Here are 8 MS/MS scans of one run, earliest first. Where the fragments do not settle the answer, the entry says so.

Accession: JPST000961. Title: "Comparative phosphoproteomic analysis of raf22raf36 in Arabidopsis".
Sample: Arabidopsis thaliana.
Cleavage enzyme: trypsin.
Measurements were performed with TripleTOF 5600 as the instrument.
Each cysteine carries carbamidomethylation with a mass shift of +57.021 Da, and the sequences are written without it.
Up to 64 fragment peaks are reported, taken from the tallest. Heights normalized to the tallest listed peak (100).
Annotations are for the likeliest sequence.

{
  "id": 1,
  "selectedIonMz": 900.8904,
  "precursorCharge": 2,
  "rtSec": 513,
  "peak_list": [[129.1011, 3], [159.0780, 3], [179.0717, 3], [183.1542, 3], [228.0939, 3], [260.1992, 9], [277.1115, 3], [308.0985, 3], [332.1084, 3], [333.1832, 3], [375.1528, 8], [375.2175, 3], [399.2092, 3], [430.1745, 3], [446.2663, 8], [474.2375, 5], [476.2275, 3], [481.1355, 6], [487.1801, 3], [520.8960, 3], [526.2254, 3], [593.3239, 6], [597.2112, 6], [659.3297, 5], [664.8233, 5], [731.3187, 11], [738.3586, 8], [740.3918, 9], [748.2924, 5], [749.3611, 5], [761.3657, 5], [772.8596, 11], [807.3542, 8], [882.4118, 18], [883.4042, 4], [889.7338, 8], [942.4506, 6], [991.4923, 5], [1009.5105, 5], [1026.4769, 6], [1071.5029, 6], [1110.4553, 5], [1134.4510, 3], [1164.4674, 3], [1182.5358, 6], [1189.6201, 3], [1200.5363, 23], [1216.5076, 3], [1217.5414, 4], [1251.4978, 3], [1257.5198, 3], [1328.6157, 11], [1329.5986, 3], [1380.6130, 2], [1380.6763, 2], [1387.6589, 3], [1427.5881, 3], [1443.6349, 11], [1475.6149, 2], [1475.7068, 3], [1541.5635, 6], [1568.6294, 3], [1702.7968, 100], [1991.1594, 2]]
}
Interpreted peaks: 260.1992 is y2; 375.2175 is y3; 446.2663 is y4; 593.3239 is y5; 740.3918 is y6; 942.4506 is y8; 1071.5029 is y9; 1200.5363 is y10; 1328.6157 is y11; 664.8233 is y11(2+); 1475.7068 is y12; 738.3586 is y12(2+); 159.0780 is b2; 1541.5635 is b13; 129.1011 is y1-H2O; 1182.5358 is y10-H2O; 772.8596 is y13-H3PO4(2+); 228.0939 is b3-H3PO4; 1110.4553 is b10-H3PO4; 1257.5198 is b11-H3PO4; 1443.6349 is b13-H3PO4; 332.1084 is internal-ESD
Proposed peptide: SAS(+79.97)FKEESDFFADLK (90%); S(+79.97)ASFKEESDFFADLK (5%)
Localization is not certain.
Chemical formula: C78H114N17O30P
Backbone bonds with an ion: 11 of 14
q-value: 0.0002
Residues whose order the peaks leave open: S1-A2, S8-D9, L14-K15

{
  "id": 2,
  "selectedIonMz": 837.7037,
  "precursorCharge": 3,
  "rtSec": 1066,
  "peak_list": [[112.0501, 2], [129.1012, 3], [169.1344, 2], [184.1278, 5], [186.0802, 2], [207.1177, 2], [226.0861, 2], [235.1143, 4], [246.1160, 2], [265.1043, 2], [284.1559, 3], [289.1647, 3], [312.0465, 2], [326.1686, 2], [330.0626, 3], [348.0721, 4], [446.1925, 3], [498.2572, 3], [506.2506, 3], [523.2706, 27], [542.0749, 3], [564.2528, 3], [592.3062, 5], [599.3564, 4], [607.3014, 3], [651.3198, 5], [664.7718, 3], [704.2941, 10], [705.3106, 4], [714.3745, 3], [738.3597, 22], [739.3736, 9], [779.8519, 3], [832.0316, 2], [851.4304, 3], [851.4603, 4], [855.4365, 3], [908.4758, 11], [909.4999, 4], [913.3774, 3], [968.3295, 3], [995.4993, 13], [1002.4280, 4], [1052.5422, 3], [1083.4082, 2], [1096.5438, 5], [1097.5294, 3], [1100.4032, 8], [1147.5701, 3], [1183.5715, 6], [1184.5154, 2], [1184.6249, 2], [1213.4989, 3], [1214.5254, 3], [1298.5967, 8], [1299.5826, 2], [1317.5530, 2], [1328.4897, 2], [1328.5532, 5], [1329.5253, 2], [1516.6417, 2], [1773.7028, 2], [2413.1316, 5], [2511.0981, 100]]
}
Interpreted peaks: 289.1647 is y2; 523.2706 is y4; 651.3198 is y5; 326.1686 is y5(2+); 738.3597 is y6; 851.4603 is y7; 908.4758 is y8; 995.4993 is y9; 498.2572 is y9(2+); 1096.5438 is y10; 1183.5715 is y11; 1298.5967 is y12; 1100.4032 is b9; 1213.4989 is b10; 1328.4897 is b11; 664.7718 is b11(2+); 1773.7028 is b16; 506.2506 is y4-NH3; 704.2941 is b6-H3PO4; 1002.4280 is b9-H3PO4; 1317.5530 is b12-H3PO4; 832.0316 is parent-NH3(3+)
Proposed peptide: SFDRES(+79.97)PSNLDSTSGISQPHNR (85%); S(+79.97)FDRESPSNLDSTSGISQPHNR (10%); SFDRESPS(+79.97)NLDSTSGISQPHNR (5%)
Localization is not certain.
Chemical formula: C99H156N33O42P
Backbone bonds with an ion: 11 of 21
Residues whose order the peaks leave open: S1-N9, P19-H20, N21-R22

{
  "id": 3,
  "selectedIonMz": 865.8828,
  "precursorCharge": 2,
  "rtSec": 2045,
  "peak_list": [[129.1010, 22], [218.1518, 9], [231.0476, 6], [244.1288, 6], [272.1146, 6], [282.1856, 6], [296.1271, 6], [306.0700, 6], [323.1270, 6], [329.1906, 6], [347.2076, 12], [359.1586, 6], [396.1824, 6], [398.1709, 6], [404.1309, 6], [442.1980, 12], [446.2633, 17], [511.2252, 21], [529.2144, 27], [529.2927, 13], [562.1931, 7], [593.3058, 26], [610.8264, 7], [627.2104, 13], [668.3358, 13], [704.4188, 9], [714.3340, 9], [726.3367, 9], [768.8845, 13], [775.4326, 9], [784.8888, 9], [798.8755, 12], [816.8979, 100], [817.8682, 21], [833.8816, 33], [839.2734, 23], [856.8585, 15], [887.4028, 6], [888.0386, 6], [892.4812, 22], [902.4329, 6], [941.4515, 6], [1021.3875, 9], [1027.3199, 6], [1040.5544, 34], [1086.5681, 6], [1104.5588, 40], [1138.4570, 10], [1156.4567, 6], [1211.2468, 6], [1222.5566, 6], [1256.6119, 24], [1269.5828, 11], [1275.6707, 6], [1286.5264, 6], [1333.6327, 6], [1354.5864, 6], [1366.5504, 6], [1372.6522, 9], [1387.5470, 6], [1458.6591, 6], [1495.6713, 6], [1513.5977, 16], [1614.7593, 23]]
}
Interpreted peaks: 218.1518 is y2; 446.2633 is y4; 593.3058 is y5; 892.4812 is y8; 1104.5588 is y10; 359.1586 is b3; 627.2104 is b5; 839.2734 is b7; 1138.4570 is b10; 1513.5977 is b13; 129.1010 is y1-H2O; 1086.5681 is y10-H2O; 1354.5864 is y12-H2O; 442.1980 is b4-H2O; 1021.3875 is b9-H2O; 1366.5504 is b12-H2O; 816.8979 is parent-H3PO4(2+); 833.8816 is parent-CH4SO(2+)
Proposed peptide: DDKTS(+79.97)PDSIVM(+15.99)VEAK (80%); DDKT(+79.97)SPDSIVM(+15.99)VEAK (10%)
Localization is not certain.

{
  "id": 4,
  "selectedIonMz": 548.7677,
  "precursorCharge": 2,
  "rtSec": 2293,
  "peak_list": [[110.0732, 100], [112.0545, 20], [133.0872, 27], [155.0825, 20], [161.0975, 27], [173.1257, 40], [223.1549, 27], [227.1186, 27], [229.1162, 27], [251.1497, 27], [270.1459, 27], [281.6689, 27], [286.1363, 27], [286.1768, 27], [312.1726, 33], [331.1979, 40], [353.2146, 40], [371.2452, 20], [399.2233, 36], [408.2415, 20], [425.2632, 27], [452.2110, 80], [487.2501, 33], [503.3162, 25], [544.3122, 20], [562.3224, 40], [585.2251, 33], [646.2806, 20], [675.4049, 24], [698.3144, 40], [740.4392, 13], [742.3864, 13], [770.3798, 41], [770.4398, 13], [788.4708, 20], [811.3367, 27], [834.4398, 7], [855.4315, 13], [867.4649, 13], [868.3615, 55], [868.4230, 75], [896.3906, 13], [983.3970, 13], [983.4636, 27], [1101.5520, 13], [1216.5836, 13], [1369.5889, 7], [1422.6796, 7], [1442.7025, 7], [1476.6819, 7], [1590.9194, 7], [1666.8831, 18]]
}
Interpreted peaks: 331.1979 is y3; 585.2251 is y5; 698.3144 is y6; 868.4230 is y8; 983.4636 is y9; 229.1162 is b2; 286.1363 is b3; 399.2233 is b4; 487.2501 is y5-H3PO4; 770.4398 is y8-H3PO4
Proposed peptide: LDGLLSS(+79.97)PSK (80%); LDGLLS(+79.97)SPSK (15%)
Localization is not certain.

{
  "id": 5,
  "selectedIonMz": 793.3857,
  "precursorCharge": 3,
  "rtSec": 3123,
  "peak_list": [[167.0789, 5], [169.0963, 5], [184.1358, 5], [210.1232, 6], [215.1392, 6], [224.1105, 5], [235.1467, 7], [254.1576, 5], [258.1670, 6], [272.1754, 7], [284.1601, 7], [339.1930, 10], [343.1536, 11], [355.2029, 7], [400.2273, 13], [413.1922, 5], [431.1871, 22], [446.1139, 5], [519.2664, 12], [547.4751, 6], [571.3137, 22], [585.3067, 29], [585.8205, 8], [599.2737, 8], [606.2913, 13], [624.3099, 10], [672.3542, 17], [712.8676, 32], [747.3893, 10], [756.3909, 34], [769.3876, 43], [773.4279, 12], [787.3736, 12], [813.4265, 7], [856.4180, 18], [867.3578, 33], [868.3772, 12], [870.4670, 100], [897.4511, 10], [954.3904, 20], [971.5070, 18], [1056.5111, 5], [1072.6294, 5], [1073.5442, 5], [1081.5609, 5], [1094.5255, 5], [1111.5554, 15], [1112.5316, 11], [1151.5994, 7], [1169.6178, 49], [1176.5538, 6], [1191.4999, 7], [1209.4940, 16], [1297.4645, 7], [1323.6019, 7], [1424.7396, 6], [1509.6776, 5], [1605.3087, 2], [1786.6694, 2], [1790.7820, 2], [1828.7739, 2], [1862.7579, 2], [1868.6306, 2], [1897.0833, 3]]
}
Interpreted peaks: 272.1754 is y2; 571.3137 is y5; 672.3542 is y6; 773.4279 is y7; 870.4670 is y8; 971.5070 is y9; 1169.6178 is y11; 585.3067 is y11(2+); 1424.7396 is y14; 712.8676 is y14(2+); 756.3909 is y15(2+); 867.3578 is b8; 954.3904 is b9; 1209.4940 is b12; 254.1576 is y2-H2O; 355.2029 is y3-H2O; 1151.5994 is y11-H2O; 747.3893 is y15-H2O(2+); 284.1601 is b3-H3PO4; 431.1871 is b4-H3PO4; 599.2737 is b6-H3PO4; 769.3876 is b8-H3PO4; 856.4180 is b9-H3PO4; 1111.5554 is b12-H3PO4; 1191.4999 is b12-H2O; 787.3736 is parent-H2O(3+); 169.0963 is internal-PA; 215.1392 is internal-LT
Proposed peptide: S(+79.97)LTM(+15.99)PAAVSPGTPTTPTTPTTPR (70%); SLT(+79.97)M(+15.99)PAAVSPGTPTTPTTPTTPR (20%)
Localization is not certain.

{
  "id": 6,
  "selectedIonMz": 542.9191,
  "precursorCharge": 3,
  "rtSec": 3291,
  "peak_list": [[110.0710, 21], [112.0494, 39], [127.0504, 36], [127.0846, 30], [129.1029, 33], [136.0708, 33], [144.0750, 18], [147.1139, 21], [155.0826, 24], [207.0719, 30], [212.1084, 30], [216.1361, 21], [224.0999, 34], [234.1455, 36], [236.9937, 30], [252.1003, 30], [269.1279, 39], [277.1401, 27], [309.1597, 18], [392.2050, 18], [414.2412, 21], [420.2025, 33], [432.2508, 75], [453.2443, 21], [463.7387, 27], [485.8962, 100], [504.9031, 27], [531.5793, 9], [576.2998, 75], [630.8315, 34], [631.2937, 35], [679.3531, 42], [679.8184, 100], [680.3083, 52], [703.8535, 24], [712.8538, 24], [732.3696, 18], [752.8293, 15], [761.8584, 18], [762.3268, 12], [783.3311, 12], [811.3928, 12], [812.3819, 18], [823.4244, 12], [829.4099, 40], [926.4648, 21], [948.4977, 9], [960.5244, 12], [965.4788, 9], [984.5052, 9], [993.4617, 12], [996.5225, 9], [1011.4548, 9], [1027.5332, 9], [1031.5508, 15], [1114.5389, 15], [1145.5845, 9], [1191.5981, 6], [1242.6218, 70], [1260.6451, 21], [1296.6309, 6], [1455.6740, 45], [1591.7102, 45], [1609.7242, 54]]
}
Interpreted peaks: 147.1139 is y1; 234.1455 is y2; 432.2508 is y4; 783.3311 is y7; 631.2937 is y11(2+); 679.8184 is y12(2+); 1455.6740 is y13; 485.8962 is y13(3+); 504.9031 is y14(3+); 269.1279 is b3; 129.1029 is y1-H2O; 216.1361 is y2-H2O; 414.2412 is y4-H2O; 1260.6451 is y12-H3PO4; 630.8315 is y12-H3PO4(2+); 679.3531 is y13-H3PO4(2+); 252.1003 is b3-NH3; 144.0750 is a2; 309.1597 is internal-PPN; 420.2025 is internal-PNAH; 576.2998 is internal-PNAHR; 110.0710 is imm(H)
Proposed peptide: NGPPNAHRPSS(+79.97)PTSK (85%); NGPPNAHRPS(+79.97)SPTSK (10%)
Localization is not certain.
Chemical formula: C64H104N23O25P
Backbone bonds with an ion: 8 of 14
Residues whose order the peaks leave open: N5-R8, P9-S11, P12-T13

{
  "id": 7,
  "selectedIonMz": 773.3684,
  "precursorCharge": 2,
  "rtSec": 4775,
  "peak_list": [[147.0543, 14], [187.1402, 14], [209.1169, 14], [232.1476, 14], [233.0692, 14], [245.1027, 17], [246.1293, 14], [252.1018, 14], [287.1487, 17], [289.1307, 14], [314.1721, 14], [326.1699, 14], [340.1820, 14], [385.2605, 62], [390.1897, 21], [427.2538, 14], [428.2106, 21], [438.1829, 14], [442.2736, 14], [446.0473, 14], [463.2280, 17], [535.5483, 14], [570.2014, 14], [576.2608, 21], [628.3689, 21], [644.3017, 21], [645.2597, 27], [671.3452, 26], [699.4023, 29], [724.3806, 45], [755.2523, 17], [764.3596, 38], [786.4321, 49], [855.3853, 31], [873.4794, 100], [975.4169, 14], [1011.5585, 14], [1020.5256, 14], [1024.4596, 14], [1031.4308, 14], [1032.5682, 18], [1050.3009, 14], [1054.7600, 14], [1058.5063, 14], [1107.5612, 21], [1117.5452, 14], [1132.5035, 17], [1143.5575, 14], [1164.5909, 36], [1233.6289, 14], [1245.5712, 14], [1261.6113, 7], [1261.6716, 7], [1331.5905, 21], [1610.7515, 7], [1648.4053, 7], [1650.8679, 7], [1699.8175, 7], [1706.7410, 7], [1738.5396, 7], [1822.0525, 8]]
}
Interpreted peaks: 385.2605 is y3; 628.3689 is y6; 699.4023 is y7; 786.4321 is y8; 873.4794 is y9; 1020.5256 is y10; 1107.5612 is y11; 1164.5909 is y12; 1233.6289 is y13-H2O; 428.2106 is b5-H3PO4; 724.3806 is parent-H3PO4(2+); 764.3596 is parent-H2O(2+)
Proposed peptide: T(+79.97)LSGSFSSAGSVPIR (50%); TLS(+79.97)GSFSSAGSVPIR (45%)
Localization is not certain.

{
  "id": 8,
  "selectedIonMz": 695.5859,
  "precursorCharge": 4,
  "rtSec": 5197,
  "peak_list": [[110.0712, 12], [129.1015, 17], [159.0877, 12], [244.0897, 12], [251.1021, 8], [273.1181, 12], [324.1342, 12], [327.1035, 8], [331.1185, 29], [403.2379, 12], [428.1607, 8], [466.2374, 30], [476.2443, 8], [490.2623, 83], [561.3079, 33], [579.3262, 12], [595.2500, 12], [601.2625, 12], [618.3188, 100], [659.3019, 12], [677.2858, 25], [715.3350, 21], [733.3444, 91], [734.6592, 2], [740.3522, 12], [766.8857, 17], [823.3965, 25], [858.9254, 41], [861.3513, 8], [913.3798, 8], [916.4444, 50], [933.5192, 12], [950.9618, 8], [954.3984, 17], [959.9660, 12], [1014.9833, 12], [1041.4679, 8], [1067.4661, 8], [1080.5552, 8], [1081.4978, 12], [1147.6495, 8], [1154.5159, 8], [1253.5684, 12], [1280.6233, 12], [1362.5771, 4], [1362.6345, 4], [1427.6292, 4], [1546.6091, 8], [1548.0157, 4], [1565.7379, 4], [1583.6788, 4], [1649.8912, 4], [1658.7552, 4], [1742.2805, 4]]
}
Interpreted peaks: 403.2379 is y3; 490.2623 is y4; 561.3079 is y5; 618.3188 is y6; 733.3444 is y7; 1362.6345 is y13; 579.3262 is b6; 1080.5552 is b10; 1280.6233 is b12; 823.3965 is b15(2+); 858.9254 is b16(2+); 916.4444 is b17(2+); 959.9660 is b18(2+); 1081.4978 is b20(2+); 740.3522 is b21(3+); 273.1181 is y2-NH3; 715.3350 is y7-H2O; 950.9618 is b18-H2O(2+); 1014.9833 is b19-H2O(2+); 110.0712 is imm(H)
Proposed peptide: IGIAHSPAWFEAHDLADSQDGASIDR (99%)
Chemical formula: C121H179N35O41
Backbone bonds with an ion: 13 of 25
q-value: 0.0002
Residues whose order the peaks leave open: I1-S6, P7-F10, E11-A12, D14-L15, I24-R26